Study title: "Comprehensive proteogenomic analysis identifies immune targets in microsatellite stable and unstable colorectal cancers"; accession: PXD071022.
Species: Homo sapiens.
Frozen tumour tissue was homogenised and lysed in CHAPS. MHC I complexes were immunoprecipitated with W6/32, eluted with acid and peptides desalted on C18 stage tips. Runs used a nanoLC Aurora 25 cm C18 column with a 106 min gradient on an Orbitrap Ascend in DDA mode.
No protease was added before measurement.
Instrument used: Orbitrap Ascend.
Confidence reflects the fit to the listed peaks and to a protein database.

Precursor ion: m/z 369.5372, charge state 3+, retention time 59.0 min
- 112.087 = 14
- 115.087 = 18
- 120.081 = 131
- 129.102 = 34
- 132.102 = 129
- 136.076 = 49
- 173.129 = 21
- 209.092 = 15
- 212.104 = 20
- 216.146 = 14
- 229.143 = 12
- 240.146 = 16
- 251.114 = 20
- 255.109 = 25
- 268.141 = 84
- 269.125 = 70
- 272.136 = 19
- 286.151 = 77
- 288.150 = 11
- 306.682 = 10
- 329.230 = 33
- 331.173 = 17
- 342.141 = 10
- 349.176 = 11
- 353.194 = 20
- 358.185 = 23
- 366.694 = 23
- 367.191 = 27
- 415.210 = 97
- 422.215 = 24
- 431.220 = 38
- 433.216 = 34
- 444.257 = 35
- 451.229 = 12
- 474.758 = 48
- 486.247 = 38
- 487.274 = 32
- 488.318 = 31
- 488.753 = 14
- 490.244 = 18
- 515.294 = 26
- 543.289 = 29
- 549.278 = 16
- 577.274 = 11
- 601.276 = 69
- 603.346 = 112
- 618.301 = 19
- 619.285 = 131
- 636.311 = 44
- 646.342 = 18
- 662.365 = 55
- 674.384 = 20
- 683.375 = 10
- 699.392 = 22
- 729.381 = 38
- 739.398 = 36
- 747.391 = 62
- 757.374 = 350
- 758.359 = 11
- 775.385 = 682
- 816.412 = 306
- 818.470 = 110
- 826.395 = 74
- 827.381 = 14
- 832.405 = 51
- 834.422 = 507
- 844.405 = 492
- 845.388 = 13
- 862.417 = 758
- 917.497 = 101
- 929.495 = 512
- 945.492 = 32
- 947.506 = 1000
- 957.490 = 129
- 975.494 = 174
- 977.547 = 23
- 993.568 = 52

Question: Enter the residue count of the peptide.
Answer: Peptide length = 9 residues.

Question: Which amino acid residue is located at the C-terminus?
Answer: Leucine or isoleucine, symbol L/I.

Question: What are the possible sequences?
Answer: ERFADRSLL
Posterior probability: 99%
Other candidates: none in contention

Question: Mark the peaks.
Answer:
ion	m/z
a8	947.506
b7	862.417
b6	775.385
a7	834.422
b7-H2O	844.405
b6-H2O	757.374
b8	975.494
b5	619.285
Imm-F	120.081
b8-H2O	957.490
y1	132.102
y5	603.346
b3-H2O	415.210
b2-H2O	268.141
b2	286.151
b2-NH3	269.125
b5-H2O	601.276
a6	747.391
b4-H2O	486.247
b3	433.216
y4	488.318
y8	977.547
y6	674.384
int DR	272.136
int RFAD	490.244
Imm-R-NH3	112.087
b7-NH3	845.388
b6-NH3	758.359

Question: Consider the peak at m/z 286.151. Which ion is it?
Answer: The peak at m/z 286.151 belongs to b2, i.e. the first 2 residues (ER), charge 1+.

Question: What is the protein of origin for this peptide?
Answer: Protein phosphatase 1 regulatory subunit 12A (PPP1R12A, O14974), residues 972 to 980.

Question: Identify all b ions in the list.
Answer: b2, b3, b5, b6, b7 and b8.